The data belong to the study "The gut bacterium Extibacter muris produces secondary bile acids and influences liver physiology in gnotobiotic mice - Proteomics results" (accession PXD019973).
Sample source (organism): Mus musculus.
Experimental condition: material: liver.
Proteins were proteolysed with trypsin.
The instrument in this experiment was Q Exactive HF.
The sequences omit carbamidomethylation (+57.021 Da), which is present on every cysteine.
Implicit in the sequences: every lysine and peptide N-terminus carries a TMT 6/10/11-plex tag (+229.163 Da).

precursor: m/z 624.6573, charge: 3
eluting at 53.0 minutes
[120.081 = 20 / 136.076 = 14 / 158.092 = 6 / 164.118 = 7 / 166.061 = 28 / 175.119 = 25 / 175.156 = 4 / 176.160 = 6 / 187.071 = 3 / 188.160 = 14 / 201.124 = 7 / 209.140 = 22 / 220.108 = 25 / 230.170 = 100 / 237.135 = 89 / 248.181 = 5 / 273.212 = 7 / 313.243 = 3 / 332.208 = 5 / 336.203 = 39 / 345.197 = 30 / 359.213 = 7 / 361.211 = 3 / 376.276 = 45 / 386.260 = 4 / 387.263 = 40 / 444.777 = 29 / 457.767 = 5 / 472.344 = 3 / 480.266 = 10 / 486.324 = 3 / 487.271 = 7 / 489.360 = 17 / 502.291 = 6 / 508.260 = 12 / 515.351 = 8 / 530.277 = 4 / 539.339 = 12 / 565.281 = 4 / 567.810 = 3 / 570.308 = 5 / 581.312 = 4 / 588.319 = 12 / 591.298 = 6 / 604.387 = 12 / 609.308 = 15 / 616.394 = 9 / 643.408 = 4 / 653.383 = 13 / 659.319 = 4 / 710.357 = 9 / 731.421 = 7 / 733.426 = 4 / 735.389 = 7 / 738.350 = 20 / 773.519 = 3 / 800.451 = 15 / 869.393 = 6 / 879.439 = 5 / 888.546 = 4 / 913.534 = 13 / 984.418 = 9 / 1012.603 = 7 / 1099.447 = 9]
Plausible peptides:
1. DYTEMN[Deamidated]DLQKR [0.99]
Mods: deamidation on N6 | Chemical formula: C74[13C]8H132N18[15N]2O27S | Precursor error: +0.0 ppm | Intensity explained: 42% | Backbone bonds with an ion: 8 of 10 | Protein match: Glutathione peroxidase 1 (Gpx1, P11352) | Location: 53-63 | Neutral mass: 1870.950 Da | Order taken from the database: L8-K10
Interpreted peaks:
mz,ion
175.119,y1 +R
773.519,y4 +LQK
387.263,y4^2
888.546,y5 +D
444.777,y5^2
502.291,y6^2 +N[Deamidated]
567.810,y7^2 +M
345.197,b1 +D
508.260,b2 +Y
609.308,b3 +T
738.350,b4 +E
869.393,b5 +M
984.418,b6 +N[Deamidated]
1099.447,b7 +D
158.092,y1-NH3
515.351,y2-NH3
643.408,y3-NH3
591.298,b3-H2O
480.266,a2
581.312,a3
710.357,a4
136.076,imm. Y
230.170,intact tag